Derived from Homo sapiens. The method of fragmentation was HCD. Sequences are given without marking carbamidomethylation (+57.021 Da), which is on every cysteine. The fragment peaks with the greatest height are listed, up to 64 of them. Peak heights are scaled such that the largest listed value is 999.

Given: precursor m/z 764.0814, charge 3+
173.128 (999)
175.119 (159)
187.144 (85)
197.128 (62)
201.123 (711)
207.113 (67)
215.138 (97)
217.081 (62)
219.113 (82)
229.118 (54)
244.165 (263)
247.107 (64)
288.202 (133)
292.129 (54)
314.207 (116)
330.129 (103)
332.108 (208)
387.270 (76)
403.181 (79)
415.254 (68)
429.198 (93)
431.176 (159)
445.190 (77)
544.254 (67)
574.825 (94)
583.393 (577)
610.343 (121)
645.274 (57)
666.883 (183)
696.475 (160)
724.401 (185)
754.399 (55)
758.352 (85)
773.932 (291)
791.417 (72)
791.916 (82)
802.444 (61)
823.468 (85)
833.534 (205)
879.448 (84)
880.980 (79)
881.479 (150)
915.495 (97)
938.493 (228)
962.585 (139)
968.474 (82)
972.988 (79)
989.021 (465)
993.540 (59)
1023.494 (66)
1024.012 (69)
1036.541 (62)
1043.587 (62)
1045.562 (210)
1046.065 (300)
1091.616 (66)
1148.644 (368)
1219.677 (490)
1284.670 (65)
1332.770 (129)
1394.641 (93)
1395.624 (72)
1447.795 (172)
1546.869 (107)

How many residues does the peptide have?
A total of 21 residues.

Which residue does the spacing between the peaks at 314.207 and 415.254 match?
A gap of 101.047 fits threonine (T), residue mass 101.048.

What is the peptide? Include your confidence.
{"SIITDDVVDIAGEEHLPVLVR": "very strong, 99%"}

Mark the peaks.
a2 173.128
y1 175.119
internal IT-CO 187.144
internal PV 197.128
b2 201.123
internal IT 215.138
internal TD 217.081
internal DI 229.118
b3 314.207
internal DDV 330.129
internal TDD 332.108
y3 387.270
b4 415.254
internal DDVV 429.198
internal TDDV 431.176
internal ITDD 445.190
y10++ 574.825
y5 583.393
y11++ 610.343
y12++ 666.883
y6 696.475
y13++ 724.401
y14++ 773.932
y15++ 823.468
y7 833.534
y16++ 880.980
y16++ isotope 881.479
y17++ 938.493
y8 962.585
y18++ 989.021
y19-H2O++ 1036.541
y19++ 1045.562
y19++ isotope 1046.065
y9 1091.616
y10 1148.644
y11 1219.677
y12 1332.770
y13 1447.795
y14 1546.869

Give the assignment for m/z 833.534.
m/z 833.534 is y7: the last 7 residues (HLPVLVR), charge 1+.

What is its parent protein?
52 kDa repressor of the inhibitor of the protein kinase (THAP12, O43422), residues 261 to 281.

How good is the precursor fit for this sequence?
Calculated m/z: 764.0812; error: +0.3 ppm.